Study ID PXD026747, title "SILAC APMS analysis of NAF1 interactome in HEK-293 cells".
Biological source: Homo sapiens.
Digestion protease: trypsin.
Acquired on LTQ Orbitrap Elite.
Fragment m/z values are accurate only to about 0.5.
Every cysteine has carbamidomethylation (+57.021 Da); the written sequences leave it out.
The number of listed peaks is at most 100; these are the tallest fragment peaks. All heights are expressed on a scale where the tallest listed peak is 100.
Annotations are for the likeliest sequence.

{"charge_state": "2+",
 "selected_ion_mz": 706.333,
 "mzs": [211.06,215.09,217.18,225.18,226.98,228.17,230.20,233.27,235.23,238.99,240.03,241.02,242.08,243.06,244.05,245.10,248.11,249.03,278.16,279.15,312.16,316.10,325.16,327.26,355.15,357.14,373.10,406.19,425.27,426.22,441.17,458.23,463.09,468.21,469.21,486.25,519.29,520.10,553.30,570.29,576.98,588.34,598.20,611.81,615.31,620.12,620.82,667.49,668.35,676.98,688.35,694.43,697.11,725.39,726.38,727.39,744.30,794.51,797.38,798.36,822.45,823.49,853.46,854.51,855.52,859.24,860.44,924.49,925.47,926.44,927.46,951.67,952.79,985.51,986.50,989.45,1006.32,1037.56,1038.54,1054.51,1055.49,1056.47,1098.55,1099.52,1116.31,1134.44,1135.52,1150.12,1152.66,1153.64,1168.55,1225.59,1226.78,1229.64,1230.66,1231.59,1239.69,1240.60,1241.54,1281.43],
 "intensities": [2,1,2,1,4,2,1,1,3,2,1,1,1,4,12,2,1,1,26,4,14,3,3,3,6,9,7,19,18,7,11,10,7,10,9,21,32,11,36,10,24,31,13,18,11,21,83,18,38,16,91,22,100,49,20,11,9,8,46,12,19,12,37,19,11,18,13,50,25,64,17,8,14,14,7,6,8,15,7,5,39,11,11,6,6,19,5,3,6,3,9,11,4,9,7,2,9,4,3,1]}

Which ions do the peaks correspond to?
ion	m/z
b2	244.05
y2	278.16
b3	357.14
y3	406.19
a4	458.23
b4-H2O	468.21
b4	486.25
y4	553.30
b5	615.31
y5	668.35
precursor-H2O^2	697.11
b6	744.30
y6	797.38
y6 M+1	798.36
b7	859.24
b7 M+1	860.44
y7	926.44
y7 M+1	927.46
b8	1006.32
y8	1055.49
y8 M+1	1056.47
b9-H2O	1116.31
b9	1134.44
b9 M+1	1135.52
y9	1168.55
y10	1225.59
y10 M+1	1226.78

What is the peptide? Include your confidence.
WGLEEEDFQPR[Label:13C(6)]
Estimated confidence: very strong
Lower-ranked matches: -

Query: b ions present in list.
b2, b3, b4, b5, b6, b7, b8 and b9.

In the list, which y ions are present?
y2, y3, y4, y5, y6, y7, y8, y9 and y10.

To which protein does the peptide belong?
Endoplasmic reticulum protein SC65 (P3H4, Q92791), residues 343 to 353.

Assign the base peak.
m/z 697.11 represents precursor-H2O^2, namely the whole peptide after loss of water.